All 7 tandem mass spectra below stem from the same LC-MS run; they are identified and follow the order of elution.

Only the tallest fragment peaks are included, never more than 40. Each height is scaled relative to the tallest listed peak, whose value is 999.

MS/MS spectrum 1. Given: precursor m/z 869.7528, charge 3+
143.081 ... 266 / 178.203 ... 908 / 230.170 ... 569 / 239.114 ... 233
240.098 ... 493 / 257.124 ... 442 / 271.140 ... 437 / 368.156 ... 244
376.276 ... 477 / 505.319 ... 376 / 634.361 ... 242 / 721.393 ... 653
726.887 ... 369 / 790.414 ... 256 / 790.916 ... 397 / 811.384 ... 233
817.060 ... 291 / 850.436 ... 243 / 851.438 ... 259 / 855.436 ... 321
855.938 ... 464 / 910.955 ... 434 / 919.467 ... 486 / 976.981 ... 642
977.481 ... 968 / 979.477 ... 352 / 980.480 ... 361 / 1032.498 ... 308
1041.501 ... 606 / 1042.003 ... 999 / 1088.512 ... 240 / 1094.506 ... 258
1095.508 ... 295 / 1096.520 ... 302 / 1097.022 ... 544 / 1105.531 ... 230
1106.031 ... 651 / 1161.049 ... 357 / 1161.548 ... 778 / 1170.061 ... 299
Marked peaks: 376.276 is y1 | 505.319 is y2 | 634.361 is y3 | 721.393 is y4 | 850.436 is y5 | 979.477 is y6 | 1094.506 is y7 | 790.414 is y9++ | 143.081 is b2 | 271.140 is b3 | 1096.520 is y14-NH3++ | 230.170 is whole tag | 790.916 is y9++ iso1 | 851.438 is y5 iso1 | 980.480 is y6 iso1 | 1095.508 is y7 iso1 | 1097.022 is y14-NH3++ iso1
Suggested sequence: AAQQQEDQEQK[TMT6plex]DEESEEK[TMT6plex] (secure, 99%)
Formula: C100[13C]8H173N27[15N]2O45
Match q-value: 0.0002
Species: Mus musculus

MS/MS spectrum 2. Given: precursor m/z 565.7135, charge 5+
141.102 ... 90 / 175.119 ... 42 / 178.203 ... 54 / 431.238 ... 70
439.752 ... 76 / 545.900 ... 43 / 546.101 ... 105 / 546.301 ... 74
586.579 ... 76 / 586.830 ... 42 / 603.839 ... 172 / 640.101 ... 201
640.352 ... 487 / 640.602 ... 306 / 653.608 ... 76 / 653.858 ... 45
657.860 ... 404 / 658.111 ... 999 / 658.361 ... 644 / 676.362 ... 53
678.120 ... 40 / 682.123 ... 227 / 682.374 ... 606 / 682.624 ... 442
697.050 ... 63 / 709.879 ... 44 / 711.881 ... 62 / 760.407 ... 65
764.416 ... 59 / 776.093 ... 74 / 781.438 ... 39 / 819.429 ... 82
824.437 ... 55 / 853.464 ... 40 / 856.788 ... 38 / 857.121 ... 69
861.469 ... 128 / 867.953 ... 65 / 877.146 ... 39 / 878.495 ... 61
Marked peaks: 175.119 is y1 | 781.438 is y6 | 878.495 is y7 | 439.752 is y7++ | 603.839 is y10++ | 709.879 is y12++ | 697.050 is y16+++ | 545.900 is y22^5 | 853.464 is b14++ | 764.416 is y6-NH3 | 861.469 is y7-NH3 | 431.238 is y7-NH3++ | 546.101 is y22^5 iso1 | 546.301 is y22^5 iso2
Suggested sequence: VPASQPRPESK[TMT6plex]PDSQIPPQRPQR (probable, 90%)
Formula: C119[13C]4H203N38[15N]O37
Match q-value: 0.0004
Species: Mus musculus

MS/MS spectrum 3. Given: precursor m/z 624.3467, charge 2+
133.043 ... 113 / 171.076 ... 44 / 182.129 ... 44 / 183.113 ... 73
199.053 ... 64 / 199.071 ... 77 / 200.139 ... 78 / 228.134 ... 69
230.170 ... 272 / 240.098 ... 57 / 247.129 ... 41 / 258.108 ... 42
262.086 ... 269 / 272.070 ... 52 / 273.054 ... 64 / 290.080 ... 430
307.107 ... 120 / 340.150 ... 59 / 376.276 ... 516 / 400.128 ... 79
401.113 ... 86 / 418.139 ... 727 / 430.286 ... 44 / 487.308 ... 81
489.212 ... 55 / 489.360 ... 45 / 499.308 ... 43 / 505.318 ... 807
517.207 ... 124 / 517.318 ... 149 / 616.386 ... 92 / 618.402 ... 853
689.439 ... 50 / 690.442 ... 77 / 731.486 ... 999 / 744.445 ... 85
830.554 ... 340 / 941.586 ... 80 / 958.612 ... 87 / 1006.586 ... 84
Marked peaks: 376.276 is y1 | 505.318 is y2 | 618.402 is y3 | 731.486 is y4 | 830.554 is y5 | 958.612 is y6 | 290.080 is b2 | 418.139 is b3 | 517.207 is b4 | 487.308 is y2-H2O | 941.586 is y6-NH3 | 272.070 is b2-H2O | 400.128 is b3-H2O | 401.113 is b3-NH3 | 133.043 is a1 | 262.086 is a2 | 489.212 is a4 | 200.139 is internal QV-CO | 228.134 is internal QV | 240.098 is internal EQ-H2O | 258.108 is internal EQ | 230.170 is whole tag
Suggested sequence: C[Carbamidomethyl]EQVLIEK[TMT6plex] (secure, 99%)
Formula: C51[13C]4H95N12[15N]O17S
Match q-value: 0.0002
Species: Mus musculus

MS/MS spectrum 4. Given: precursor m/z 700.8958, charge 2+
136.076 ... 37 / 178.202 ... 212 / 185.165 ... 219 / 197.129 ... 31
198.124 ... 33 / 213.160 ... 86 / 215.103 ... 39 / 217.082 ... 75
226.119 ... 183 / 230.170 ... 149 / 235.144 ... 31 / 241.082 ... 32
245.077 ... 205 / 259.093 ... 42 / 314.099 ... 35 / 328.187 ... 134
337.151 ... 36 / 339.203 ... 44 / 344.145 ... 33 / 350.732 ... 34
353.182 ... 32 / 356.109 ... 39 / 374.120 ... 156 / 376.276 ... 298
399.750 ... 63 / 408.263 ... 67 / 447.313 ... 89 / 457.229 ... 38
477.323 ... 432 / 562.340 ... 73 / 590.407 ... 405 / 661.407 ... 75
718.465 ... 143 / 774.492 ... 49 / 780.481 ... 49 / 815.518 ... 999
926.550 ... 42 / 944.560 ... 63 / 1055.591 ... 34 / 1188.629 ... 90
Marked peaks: 376.276 is y1 | 477.323 is y2 | 590.407 is y3 | 718.465 is y4 | 815.518 is y5 | 408.263 is y5++ | 944.560 is y6 | 1188.629 is y8 | 213.160 is b2 | 328.187 is b3 | 457.229 is b4 | 399.750 is y5-NH3++ | 926.550 is y6-H2O | 1055.591 is y7-H2O | 185.165 is a2 | 198.124 is internal PQ-CO | 215.103 is internal VD | 217.082 is internal DE-CO | 226.119 is internal PQ | 241.082 is internal EE-H2O | 245.077 is internal DE | 259.093 is internal EE | 339.203 is internal PQL | 344.145 is internal VDE | 356.109 is internal DEE-H2O | 374.120 is internal DEE | 230.170 is whole tag
Suggested sequence: LVDEEPQLTK[TMT6plex] (secure, 99%)
Formula: C59[13C]4H106N13[15N]O21
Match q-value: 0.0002
Species: Mus musculus

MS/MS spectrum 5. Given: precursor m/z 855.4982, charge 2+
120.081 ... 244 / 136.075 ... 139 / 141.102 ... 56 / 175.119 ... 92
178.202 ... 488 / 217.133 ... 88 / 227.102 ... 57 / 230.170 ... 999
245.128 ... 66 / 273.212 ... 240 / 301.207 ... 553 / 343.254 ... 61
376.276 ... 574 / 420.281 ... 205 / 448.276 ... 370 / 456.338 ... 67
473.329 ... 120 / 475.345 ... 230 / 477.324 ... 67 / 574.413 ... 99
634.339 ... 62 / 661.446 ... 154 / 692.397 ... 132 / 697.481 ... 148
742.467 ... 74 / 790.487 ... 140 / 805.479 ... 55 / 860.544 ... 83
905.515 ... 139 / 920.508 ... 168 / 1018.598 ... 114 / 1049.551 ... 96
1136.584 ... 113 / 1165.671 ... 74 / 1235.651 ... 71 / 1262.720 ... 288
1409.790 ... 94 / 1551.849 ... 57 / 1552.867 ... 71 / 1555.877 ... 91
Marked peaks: 376.276 is y1 | 475.345 is y2 | 574.413 is y3 | 661.446 is y4 | 790.487 is y5 | 905.515 is y6 | 1018.598 is y7 | 1165.671 is y8 | 1262.720 is y9 | 1409.790 is y10 | 301.207 is b1 | 448.276 is b2 | 692.397 is b4 | 805.479 is b5 | 920.508 is b6 | 1049.551 is b7 | 1136.584 is b8 | 1235.651 is b9 | 273.212 is a1 | 420.281 is a2 | 217.133 is internal FP-CO | 245.128 is internal FP | 120.081 is imm(F) | 230.170 is whole tag
Suggested sequence: [TMT6plex]-AFPFLDESVVK[TMT6plex] (secure, 99%)
Formula: C76[13C]8H130N14[15N]2O21
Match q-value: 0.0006
Species: Mus musculus
Cleavage: one end was not made by the enzyme

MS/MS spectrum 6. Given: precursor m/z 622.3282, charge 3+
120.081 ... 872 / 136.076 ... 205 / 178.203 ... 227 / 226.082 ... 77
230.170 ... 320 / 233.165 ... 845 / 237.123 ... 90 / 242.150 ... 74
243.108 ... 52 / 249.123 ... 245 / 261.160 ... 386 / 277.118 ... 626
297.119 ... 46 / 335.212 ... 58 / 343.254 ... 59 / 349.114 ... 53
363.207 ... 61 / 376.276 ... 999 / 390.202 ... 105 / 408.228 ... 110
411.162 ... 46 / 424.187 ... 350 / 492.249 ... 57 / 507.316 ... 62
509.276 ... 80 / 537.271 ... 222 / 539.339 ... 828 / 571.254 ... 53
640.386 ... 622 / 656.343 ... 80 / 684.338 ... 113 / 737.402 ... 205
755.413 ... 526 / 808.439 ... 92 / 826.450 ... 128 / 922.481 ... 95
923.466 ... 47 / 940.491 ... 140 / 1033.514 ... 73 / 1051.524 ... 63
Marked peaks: 376.276 is y1 | 539.339 is y2 | 640.386 is y3 | 755.413 is y4 | 826.450 is y5 | 940.491 is y6 | 261.160 is b2 | 408.228 is b3 | 537.271 is b4 | 684.338 is b5 | 737.402 is y4-H2O | 808.439 is y5-H2O | 922.481 is y6-H2O | 923.466 is y6-NH3 | 1051.524 is y7-NH3 | 656.343 is y9-NH3++ | 233.165 is a2 | 509.276 is a4 | 242.150 is internal IQ | 243.108 is internal QN | 249.123 is internal FE-CO | 277.118 is internal FE | 390.202 is internal IFE | 424.187 is internal FEF | 120.081 is imm(F) | 136.076 is imm(Y) | 230.170 is whole tag
Suggested sequence: FIFEFIQNADTYK[TMT6plex] (secure, 99%)
Formula: C87[13C]4H130N17[15N]O24
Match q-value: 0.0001
Species: Mus musculus

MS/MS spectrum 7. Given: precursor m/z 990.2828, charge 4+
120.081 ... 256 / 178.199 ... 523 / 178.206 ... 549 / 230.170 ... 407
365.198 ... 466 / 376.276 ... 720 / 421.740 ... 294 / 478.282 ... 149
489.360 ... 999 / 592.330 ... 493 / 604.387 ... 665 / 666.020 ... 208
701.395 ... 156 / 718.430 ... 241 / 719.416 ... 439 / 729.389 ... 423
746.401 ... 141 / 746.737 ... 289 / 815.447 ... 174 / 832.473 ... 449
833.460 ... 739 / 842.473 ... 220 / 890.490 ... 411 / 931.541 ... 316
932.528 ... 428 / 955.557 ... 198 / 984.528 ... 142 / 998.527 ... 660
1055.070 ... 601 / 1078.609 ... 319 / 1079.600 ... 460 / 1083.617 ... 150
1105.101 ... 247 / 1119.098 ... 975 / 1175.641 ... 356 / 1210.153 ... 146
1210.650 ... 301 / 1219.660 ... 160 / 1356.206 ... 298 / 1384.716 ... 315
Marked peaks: 376.276 is y1 | 489.360 is y2 | 604.387 is y3 | 718.430 is y4 | 832.473 is y5 | 931.541 is y6 | 1078.609 is y7 | 592.330 is b3 | 729.389 is b4 | 365.198 is b4++ | 842.473 is b5 | 421.740 is b5++ | 955.557 is b6 | 478.282 is b6++ | 1083.617 is b7 | 890.490 is b13++ | 998.527 is b15++ | 666.020 is b15+++ | 1055.070 is b16++ | 1119.098 is b17++ | 746.401 is b17+++ | 1175.641 is b18++ | 815.447 is y5-NH3 | 1210.153 is b19-H2O++ | 1210.650 is b19-NH3++ | 701.395 is a4 | 120.081 is imm(F) | 230.170 is whole tag | 746.737 is b17+++ iso1
Suggested sequence: [TMT6plex]-SFQHLLQTLNRPDSELQLSTGN[Deamidated]GLFVNNDLK[TMT6plex] (probable, 85%) / something unlisted (outside chance, 15%)
Formula: C169[13C]8H283N45[15N]2O55

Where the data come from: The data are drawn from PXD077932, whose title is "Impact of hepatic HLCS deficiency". organism=Mus musculus. Recorded for this sample: run type: fraction series; material: liver; genotype: Hlcs floxed; time: 24 h fasted; tmt mix: eGFP-injected control and iCre-injected Hlcs liver knockout; fraction: 11. Proteins were digested with trypsin. How were the spectra acquired? On Orbitrap Fusion Lumos, using HCD.